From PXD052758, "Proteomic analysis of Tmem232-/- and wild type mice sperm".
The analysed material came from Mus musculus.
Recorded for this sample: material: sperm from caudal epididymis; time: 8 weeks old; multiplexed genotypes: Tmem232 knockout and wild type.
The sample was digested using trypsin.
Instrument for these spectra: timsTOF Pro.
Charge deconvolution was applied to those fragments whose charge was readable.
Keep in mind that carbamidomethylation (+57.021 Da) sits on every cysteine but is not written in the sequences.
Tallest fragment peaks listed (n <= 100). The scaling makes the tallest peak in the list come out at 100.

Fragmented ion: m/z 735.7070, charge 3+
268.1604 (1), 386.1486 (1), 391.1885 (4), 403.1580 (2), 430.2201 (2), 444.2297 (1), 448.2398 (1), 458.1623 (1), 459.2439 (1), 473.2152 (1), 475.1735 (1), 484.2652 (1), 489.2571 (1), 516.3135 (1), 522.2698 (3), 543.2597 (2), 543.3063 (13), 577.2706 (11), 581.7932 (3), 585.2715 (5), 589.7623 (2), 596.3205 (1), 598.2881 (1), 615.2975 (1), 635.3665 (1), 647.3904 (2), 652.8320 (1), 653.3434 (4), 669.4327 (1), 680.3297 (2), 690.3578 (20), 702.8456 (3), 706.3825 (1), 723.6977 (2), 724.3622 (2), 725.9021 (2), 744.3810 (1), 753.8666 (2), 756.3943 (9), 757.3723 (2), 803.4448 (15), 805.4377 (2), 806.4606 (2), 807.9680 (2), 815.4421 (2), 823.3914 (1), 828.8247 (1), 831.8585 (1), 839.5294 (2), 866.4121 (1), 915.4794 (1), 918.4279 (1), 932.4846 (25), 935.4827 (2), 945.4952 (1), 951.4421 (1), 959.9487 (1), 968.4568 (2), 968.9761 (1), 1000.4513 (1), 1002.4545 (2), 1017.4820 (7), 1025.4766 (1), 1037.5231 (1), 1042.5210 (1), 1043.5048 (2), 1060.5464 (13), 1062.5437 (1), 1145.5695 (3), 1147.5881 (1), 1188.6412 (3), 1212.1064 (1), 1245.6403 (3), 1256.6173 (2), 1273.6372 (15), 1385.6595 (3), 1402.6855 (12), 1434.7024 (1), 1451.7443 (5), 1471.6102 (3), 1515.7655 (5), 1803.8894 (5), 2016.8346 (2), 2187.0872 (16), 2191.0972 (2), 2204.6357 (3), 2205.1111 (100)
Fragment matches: b3 = 430.22; y3 = 448.24; y8-NH3^2 = 522.27; b4 = 543.31; y4 = 577.27; y5 = 690.36; y6 = 803.44; y13-NH3^2 = 823.39; y7 = 932.48; y15-NH3^2 = 959.95; y15^2 = 968.46; b8-NH3 = 1000.45; b8 = 1017.48; y8-H2O = 1042.52; y8-NH3 = 1043.50; y8 = 1060.55; b9 = 1145.57; y9 = 1188.64; a10 = 1245.64; b10-NH3 = 1256.62; b10 = 1273.64; b11-NH3 = 1385.66; b11 = 1402.69; b12 = 1515.77; prec = 2205.11
Likeliest peptide: RLCLPDFDKQELLECIR
Assignment confidence: near certain, 99%
Close rivals: nothing close
Formula: C95H157N27O29S2
Calculated mass: 2204.1082 Da
Error: -4.1 ppm
Matched intensity: 67%